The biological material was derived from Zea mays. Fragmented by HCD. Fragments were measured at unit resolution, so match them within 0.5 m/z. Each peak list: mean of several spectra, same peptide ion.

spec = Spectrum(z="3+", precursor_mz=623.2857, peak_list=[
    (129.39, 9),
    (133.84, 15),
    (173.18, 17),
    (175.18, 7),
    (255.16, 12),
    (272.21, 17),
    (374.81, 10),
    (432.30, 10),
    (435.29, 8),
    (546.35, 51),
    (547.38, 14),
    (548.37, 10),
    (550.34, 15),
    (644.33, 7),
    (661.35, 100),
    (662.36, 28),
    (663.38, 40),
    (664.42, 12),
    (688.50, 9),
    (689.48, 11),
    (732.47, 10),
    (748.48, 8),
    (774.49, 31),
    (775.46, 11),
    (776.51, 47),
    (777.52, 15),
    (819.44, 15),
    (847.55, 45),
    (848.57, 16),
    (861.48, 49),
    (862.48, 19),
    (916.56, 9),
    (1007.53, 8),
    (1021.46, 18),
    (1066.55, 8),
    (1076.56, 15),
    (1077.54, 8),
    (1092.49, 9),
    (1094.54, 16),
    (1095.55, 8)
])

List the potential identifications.
DYRDILAC(+57.02)SIDNC(+57.02)PR [confident]

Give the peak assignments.
y(1): 175.18
y(2)-NH3: 255.16
y(2): 272.21
y(3): 432.30
b(3): 435.29
y(4): 546.35
y(4) 13C: 547.38
b(4): 550.34
y(5)-NH3: 644.33
y(5): 661.35
y(5) 13C: 662.36
b(5): 663.38
b(5) 13C: 664.42
a(6): 748.48
y(6): 774.49
y(6) 13C: 775.46
b(6): 776.51
b(6) 13C: 777.52
b(7) or b(14)^2+: 847.55
y(7): 861.48
y(7) 13C: 862.48
b(8): 1007.53
y(8): 1021.46
b(9)-H2O: 1076.56
b(9)-H2O 13C: 1077.54
y(9): 1092.49
b(9): 1094.54
b(9) 13C: 1095.55